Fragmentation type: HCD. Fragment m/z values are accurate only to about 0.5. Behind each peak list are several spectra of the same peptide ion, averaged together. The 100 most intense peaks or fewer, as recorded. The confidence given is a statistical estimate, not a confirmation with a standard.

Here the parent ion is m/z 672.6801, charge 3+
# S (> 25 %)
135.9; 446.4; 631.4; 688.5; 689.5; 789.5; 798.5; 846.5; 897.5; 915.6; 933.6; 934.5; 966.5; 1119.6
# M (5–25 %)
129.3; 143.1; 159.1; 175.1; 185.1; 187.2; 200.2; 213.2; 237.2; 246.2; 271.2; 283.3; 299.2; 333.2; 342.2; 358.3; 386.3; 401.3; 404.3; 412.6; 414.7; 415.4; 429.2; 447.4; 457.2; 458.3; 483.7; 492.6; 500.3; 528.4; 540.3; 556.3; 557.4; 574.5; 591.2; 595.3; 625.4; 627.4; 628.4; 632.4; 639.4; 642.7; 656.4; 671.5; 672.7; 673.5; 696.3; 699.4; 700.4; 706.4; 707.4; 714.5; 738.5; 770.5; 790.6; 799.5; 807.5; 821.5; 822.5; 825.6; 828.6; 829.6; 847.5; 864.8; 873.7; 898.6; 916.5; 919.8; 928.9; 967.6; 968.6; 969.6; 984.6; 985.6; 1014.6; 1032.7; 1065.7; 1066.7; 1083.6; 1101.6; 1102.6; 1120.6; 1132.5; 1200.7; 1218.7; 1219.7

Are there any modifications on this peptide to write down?
No, none.

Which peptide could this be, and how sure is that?
AAQAGYHVVSVSGTGGQLSAR (very high)

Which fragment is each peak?
143.1 b2
175.1 y1
246.2 y2
271.2 b3
333.2 y3
342.2 b4
446.4 y4
447.4 y4 iso1
557.4 y5-NH3
574.5 y5
625.4 y19 3+
631.4 y6
632.4 y6 iso1
688.5 y7
689.5 y7 iso1
699.4 b7
700.4 b7 iso1
770.5 a8
789.5 y8
790.6 y8 iso1
798.5 b8
799.5 b8 iso1
846.5 y9
847.5 y9 iso1
873.7 y18 2+
897.5 b9
898.6 b9 iso1
933.6 y10
934.5 y10 iso1
966.5 b10-H2O
967.6 b10-H2O iso1
984.6 b10
985.6 b10 iso1
1014.6 y11-H2O
1032.7 y11
1083.6 b11
1119.6 y12
1120.6 y12 iso1
1218.7 y13
1219.7 y13 iso1

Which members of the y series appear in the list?
y1, y2, y3, y4, y5, y6, y7, y8, y9, y10, y11, y12, y13, y18 and y19.

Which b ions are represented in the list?
b2, b3, b4, b7, b8, b9, b10 and b11.